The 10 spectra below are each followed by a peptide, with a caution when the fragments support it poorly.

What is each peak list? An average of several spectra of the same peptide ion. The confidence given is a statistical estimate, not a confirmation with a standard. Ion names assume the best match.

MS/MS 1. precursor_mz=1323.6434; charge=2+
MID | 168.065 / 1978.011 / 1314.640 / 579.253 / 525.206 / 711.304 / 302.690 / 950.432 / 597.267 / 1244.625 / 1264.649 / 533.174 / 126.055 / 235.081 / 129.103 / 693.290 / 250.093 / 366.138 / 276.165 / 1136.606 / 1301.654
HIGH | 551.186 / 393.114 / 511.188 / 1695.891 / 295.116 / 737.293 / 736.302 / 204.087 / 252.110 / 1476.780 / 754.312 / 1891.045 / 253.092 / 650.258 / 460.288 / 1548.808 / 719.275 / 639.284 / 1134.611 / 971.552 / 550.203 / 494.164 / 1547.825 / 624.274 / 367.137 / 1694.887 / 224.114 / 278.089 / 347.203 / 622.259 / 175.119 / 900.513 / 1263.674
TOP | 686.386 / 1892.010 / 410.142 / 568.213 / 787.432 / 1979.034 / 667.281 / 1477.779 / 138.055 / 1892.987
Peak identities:
| m/z | ion |
|---|---|
| 686.386 | y6 |
| 787.432 | y7 |
| 1477.779 | y14 iso1 |
| 252.110 | b2 |
| 1476.780 | y14 |
| 460.288 | y4 |
| 1548.808 | y15 iso1 |
| 1134.611 | y10 |
| 971.552 | y9 |
| 1547.825 | y15 |
| 624.274 | b6 |
| 367.137 | b3 |
| 224.114 | a2 |
| 347.203 | y3 |
| 175.119 | y1 |
| 900.513 | y8 |
| 1263.674 | y11 |
| 1314.640 | precursor-H2O^2 |
| 525.206 | b5 |
| 711.304 | b7 |
| 235.081 | b2-NH3 |
| 693.290 | b7-H2O |
| 276.165 | y2 |
Sequence: NHDTGVSPVF[Nitro]AGGVEYAITPEIATR - 0.99
PTMs: nitration on F10
Calculated monoisotopic mass: 2645.2722 Da
Explained intensity: 33%
Protein's organism: Escherichia coli

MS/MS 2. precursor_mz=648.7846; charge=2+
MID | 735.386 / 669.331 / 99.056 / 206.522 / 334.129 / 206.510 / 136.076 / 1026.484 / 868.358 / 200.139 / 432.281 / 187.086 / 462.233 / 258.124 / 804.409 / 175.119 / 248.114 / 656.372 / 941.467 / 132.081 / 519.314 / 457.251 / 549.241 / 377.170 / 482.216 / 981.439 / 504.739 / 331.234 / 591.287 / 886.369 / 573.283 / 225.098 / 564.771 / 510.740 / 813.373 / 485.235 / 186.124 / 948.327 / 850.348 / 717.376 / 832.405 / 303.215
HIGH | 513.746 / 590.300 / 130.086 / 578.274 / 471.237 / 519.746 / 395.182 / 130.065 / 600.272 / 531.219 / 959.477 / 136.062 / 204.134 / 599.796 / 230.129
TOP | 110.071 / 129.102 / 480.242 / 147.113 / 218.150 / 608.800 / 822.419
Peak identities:
| m/z | ion |
|---|---|
| 110.071 | imm(H) |
| 129.102 | y1-H2O |
| 147.113 | y1 |
| 218.150 | y2 |
| 822.419 | y8 |
| 130.086 | y1-NH3 |
| 599.796 | precursor-H3PO4^2 |
| 230.129 | a2 |
| 735.386 | y7 |
| 200.139 | y2-H2O |
| 432.281 | y4 |
| 258.124 | b2 |
| 804.409 | y8-H2O |
| 331.234 | y3 |
| 948.327 | b8-H2O |
| 717.376 | y7-H2O |
Sequence: AWH[Phospho]SSSETIAK - 0.99
PTMs: phosphorylation on H3
Calculated monoisotopic mass: 1295.5547 Da
Explained intensity: 37%
Protein's organism: Escherichia coli

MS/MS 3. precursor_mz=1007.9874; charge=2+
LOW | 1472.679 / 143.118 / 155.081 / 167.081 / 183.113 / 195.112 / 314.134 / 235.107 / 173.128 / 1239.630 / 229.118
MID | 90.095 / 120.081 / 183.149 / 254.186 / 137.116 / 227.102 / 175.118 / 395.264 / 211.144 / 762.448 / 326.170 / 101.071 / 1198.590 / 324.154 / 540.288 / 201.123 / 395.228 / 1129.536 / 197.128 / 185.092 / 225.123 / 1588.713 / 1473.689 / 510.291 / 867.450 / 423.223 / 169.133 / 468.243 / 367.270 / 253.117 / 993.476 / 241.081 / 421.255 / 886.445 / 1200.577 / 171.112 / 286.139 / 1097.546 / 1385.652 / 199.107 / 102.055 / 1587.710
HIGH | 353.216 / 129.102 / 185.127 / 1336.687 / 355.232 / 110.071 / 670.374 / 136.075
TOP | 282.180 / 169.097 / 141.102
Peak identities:
| m/z | ion |
|---|---|
| 1198.590 | b14 |
| 1097.546 | b13 |
| 102.055 | imm(E) |
Sequence: [Acetyl]-AGLINSGGAAGGETDLSDAVR[Acetyl] - 0.60; something else - 0.40

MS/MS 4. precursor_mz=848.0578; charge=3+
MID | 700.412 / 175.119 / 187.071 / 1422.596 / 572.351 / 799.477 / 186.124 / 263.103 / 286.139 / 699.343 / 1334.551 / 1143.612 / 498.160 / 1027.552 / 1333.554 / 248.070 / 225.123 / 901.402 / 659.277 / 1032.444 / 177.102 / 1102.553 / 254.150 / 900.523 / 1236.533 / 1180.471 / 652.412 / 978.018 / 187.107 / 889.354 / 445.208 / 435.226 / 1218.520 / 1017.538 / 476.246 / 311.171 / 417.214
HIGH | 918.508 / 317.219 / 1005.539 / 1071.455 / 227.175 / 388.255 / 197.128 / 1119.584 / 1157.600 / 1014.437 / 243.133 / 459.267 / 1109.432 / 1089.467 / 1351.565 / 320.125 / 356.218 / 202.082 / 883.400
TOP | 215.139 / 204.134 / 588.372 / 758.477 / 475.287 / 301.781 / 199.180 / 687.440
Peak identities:
| m/z | ion |
|---|---|
| 215.139 | a2 |
| 204.134 | y2 |
| 588.372 | y6 |
| 758.477 | y8 |
| 475.287 | y5 |
| 687.440 | y7 |
| 918.508 | y9 |
| 317.219 | y3 |
| 1005.539 | y10 |
| 1071.455 | b10-H2O |
| 388.255 | y4 |
| 1119.584 | y11 |
| 1014.437 | b9-H2O |
| 243.133 | b2 |
| 1089.467 | b10 |
| 202.082 | int NS |
| 883.400 | b8-H2O |
| 187.071 | int DA |
| 186.124 | y2-H2O |
| 699.343 | b6 |
| 248.070 | int SC[Carbamidomethyl] |
| 225.123 | b2-H2O |
| 901.402 | b8 |
| 1032.444 | b9 |
| 1102.553 | y11-NH3 |
| 187.107 | y2-NH3 |
| 445.208 | b4-H2O |
Sequence: EIGYVHSDMGF[Deamidated]DANSC[Carbamidomethyl]AVLSAIGK - 0.99
PTMs: deamidation on F11 and carbamidomethylation on C16
Calculated monoisotopic mass: 2541.1516 Da
Explained intensity: 59%
Protein's organism: Escherichia coli

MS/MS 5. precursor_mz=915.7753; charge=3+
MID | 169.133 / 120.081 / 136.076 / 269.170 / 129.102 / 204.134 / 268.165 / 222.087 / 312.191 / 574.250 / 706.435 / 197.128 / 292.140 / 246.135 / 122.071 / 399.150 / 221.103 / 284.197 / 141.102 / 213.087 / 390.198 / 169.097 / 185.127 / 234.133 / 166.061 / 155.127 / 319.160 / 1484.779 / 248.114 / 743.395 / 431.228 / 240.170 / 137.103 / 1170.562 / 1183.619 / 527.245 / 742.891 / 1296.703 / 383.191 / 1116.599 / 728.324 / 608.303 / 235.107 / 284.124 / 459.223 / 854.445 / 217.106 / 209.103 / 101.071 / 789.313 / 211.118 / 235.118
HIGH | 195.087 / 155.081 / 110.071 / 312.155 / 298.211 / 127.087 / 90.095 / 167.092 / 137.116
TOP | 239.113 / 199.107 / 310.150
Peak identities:
| m/z | ion |
|---|---|
| 239.113 | b2 |
| 310.150 | b3 |
| 110.071 | imm(H) |
| 312.155 | int PVD |
| 120.081 | imm(F) |
| 136.076 | imm(Y) |
| 129.102 | y1-H2O |
| 268.165 | int APV |
| 574.250 | int PVDFD |
| 292.140 | b3-H2O |
| 221.103 | b2-H2O |
| 383.191 | int APVD |
| 459.223 | int PVDF |
| 211.118 | a2 |
Sequence: THAPVDFDTAVASTITSH[Carbamidomethyl]DAGY[Carbamidomethyl]INK - 0.35; THAPVDFDTAVASTITSHDAGY[Carbamidomethyl]INK[Carbamidomethyl] - 0.10; THAPVDFDTAVASTITSHD[Carbamidomethyl]AGY[Carbamidomethyl]INK - 0.05; something else - 0.50
These differ only in where the modification sits.

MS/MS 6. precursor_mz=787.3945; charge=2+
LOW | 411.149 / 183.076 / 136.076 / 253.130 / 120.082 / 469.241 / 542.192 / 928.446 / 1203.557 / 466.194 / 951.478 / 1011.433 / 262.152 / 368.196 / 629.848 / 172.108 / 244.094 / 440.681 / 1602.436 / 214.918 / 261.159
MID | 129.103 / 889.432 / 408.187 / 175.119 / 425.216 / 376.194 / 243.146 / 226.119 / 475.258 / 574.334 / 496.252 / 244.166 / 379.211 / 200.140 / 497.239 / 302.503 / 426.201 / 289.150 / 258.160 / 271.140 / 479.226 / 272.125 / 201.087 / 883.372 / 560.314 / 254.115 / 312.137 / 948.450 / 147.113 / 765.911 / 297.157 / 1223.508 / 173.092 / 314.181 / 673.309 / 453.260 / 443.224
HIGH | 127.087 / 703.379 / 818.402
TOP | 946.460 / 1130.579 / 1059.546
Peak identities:
| m/z | ion |
|---|---|
| 946.460 | y9 |
| 1130.579 | y11 |
| 1059.546 | y10 |
| 703.379 | y6 |
| 818.402 | y7 |
| 889.432 | y8 |
| 175.119 | y1 |
| 376.194 | y3 |
| 475.258 | y4 |
| 574.334 | y5 |
| 497.239 | b5-H2O |
| 426.201 | b4-H2O |
| 272.125 | b3 |
| 201.087 | b2 |
| 254.115 | b3-H2O |
| 173.092 | a2 |
| 183.076 | b2-H2O |
| 928.446 | y9-H2O |
| 262.152 | y2 |
| 244.094 | int GAD |
Sequence: EAAK[Carboxy]ALGADEVVNSR - 0.99
PTMs: carboxylation on K4
Calculated monoisotopic mass: 1572.7744 Da
Explained intensity: 54%
Protein's organism: Escherichia coli

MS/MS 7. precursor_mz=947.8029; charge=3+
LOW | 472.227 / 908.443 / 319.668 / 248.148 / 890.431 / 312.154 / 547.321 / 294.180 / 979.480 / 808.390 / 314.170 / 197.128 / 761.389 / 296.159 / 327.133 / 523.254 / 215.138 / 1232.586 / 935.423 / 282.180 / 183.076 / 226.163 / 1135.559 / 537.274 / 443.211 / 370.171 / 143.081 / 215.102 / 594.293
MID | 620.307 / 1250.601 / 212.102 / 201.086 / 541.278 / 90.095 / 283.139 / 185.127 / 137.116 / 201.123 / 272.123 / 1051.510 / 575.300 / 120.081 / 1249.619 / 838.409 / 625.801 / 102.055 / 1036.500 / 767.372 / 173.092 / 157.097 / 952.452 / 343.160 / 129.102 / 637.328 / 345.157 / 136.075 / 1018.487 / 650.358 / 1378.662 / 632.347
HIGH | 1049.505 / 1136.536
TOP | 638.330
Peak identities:
| m/z | ion |
|---|---|
| 1250.601 | b12 |
| 201.086 | b2 |
| 283.139 | int PNA |
| 185.127 | y1 |
| 272.123 | int GVD |
| 625.801 | b12^2 |
| 102.055 | a1 |
| 1036.500 | b10 |
| 173.092 | a2 |
| 343.160 | int AGVD |
| 1018.487 | b10-H2O |
| 650.358 | b6 |
| 632.347 | b6-H2O |
| 908.443 | b8 |
| 890.431 | b8-H2O |
| 294.180 | int PPV |
| 979.480 | b9 |
| 314.170 | b3 |
| 761.389 | b7-H2O |
| 296.159 | b3-H2O |
| 1232.586 | b12-H2O |
| 935.423 | y8-H2O |
| 183.076 | b2-H2O |
| 1135.559 | b11 |
| 443.211 | b4 |
| 370.171 | int SPNA |
Sequence: EALEK[Label:13C(6)15N(2)]AEEAGVDLVEISPNAEPPVC[Carboxymethyl]R[Label:13C(6)15N(4)] - 0.90
PTMs: a heavy SILAC label on K5, carboxymethylation on C25 and a heavy SILAC label on R26
Calculated monoisotopic mass: 2840.3869 Da
Explained intensity: 29%
Protein's organism: Escherichia coli

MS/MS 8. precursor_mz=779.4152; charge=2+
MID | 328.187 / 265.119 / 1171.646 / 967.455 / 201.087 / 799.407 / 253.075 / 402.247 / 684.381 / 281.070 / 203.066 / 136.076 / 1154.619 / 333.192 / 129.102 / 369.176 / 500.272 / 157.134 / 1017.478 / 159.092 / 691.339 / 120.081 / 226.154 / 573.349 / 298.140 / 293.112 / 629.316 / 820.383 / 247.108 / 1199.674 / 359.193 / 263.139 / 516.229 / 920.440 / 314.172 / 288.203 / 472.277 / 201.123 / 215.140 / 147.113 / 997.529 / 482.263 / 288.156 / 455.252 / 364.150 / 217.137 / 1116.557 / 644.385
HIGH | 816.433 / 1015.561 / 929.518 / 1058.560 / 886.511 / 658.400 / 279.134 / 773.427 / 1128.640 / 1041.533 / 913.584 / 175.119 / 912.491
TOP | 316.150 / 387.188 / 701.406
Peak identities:
| m/z | ion |
|---|---|
| 316.150 | b3 |
| 387.188 | b4 |
| 701.406 | y6 |
| 816.433 | y7 |
| 929.518 | y8 |
| 1058.560 | y9 |
| 1041.533 | y9-NH3 |
| 175.119 | y1 |
| 912.491 | y8-NH3 |
| 1171.646 | y10 |
| 799.407 | y7-NH3 |
| 402.247 | y3 |
| 684.381 | y6-NH3 |
| 203.066 | b2 |
| 1154.619 | y10-NH3 |
| 369.176 | b4-H2O |
| 500.272 | b5 |
| 573.349 | y4 |
| 298.140 | b3-H2O |
| 629.316 | b6 |
| 359.193 | a4 |
| 314.172 | int ALE |
| 288.203 | y2 |
| 472.277 | a5 |
| 482.263 | b5-H2O |
| 288.156 | a3 |
| 644.385 | y5 |
Sequence: SDLALELDGAK[Carbamyl]NLR - 0.99
PTMs: carbamylation on K11
Calculated monoisotopic mass: 1556.8158 Da
Explained intensity: 52%
Protein's organism: Escherichia coli

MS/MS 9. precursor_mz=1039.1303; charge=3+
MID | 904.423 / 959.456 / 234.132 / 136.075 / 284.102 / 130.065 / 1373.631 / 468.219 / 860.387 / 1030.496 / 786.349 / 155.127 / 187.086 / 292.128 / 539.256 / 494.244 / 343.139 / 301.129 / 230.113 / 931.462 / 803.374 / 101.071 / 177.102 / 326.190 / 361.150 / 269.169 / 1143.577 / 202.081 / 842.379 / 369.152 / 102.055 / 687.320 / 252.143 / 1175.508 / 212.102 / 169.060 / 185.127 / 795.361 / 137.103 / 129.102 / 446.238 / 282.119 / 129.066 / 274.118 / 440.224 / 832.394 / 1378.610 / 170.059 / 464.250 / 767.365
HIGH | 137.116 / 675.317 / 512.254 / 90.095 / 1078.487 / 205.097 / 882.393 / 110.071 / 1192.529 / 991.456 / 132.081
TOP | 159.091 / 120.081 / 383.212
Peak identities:
| m/z | ion |
|---|---|
| 159.091 | imm(W) |
| 120.081 | imm(F) |
| 205.097 | b2 |
| 110.071 | imm(H) |
| 959.456 | b10 |
| 136.075 | imm(Y) |
| 1373.631 | b14 |
| 860.387 | b9 |
| 1030.496 | b11 |
| 187.086 | b2-H2O |
| 292.128 | b3 |
| 931.462 | a10 |
| 101.071 | imm(Q) |
| 177.102 | a2 |
| 361.150 | b4-H2O |
| 1143.577 | b12 |
| 842.379 | b9-H2O |
| 369.152 | int SGSH |
| 102.055 | imm(E) |
| 687.320 | b14^2 |
| 282.119 | int GSH |
| 274.118 | b3-H2O |
| 832.394 | a9 |
Sequence: FGSSISGSHVAIDDIEGAWN[Deamidated]SSTQYEGGNK[Deamidated] - 0.25; FGSSISGSHVAIDDIEGAWNSSTQYEGGN[Deamidated]K[Deamidated] - 0.20; FGSSISGSHVAIDDIEGAWNSSTQ[Deamidated]YEGGNK[Deamidated] - 0.15; something else - 0.40
These differ only in where the modification sits.

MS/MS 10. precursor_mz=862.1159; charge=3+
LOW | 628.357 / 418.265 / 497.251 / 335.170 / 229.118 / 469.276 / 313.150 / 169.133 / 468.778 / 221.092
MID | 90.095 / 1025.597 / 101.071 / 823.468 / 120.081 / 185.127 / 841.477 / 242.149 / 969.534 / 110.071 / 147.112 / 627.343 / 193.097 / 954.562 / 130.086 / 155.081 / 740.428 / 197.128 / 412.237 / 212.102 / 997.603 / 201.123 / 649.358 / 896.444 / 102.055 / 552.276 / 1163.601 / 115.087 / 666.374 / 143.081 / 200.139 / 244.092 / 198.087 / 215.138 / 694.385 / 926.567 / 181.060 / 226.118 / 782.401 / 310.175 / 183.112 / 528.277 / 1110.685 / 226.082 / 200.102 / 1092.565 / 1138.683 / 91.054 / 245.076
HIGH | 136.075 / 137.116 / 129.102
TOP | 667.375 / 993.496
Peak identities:
| m/z | ion |
|---|---|
| 667.375 | y6 |
| 993.496 | y9 |
| 101.071 | imm(Q) |
| 185.127 | y1 |
| 242.149 | y2 |
| 649.358 | y6-H2O |
| 896.444 | y8 |
| 102.055 | imm(E) |
| 1163.601 | y11 |
| 694.385 | b6 |
| 782.401 | y7 |
| 1092.565 | y10 |
| 497.251 | y9^2 |
| 469.276 | y4 |
| 313.150 | int PTN |
Sequence: IK[Label:13C(6)15N(2)]SLDELQDGSQVAVPNDPTNLGR[Label:13C(6)15N(4)] - 0.90
PTMs: a heavy SILAC label on K2 and a heavy SILAC label on R24
Calculated monoisotopic mass: 2583.3259 Da
Explained intensity: 37%
Protein's organism: Escherichia coli

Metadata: Source species: Escherichia coli. Fragmentation: HCD.